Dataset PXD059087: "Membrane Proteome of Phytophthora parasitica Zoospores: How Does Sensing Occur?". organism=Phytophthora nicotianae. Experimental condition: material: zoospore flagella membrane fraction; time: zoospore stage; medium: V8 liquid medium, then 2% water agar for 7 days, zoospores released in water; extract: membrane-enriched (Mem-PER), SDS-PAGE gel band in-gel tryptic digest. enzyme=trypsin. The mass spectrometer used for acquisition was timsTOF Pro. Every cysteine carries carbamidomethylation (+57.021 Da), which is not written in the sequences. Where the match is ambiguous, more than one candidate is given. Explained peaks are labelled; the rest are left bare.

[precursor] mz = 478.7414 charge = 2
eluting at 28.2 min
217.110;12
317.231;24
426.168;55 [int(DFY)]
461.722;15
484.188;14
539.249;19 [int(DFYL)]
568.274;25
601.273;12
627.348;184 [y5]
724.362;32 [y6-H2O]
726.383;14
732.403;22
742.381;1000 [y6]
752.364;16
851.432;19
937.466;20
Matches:
  DVDFYLGK (prob. 0.90)
Mass error: +3.3 ppm | Matched intensity: 87% | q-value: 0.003 | Neutral mass: 955.468 Da | Residues whose order the peaks leave open: D1-V2, F4-K8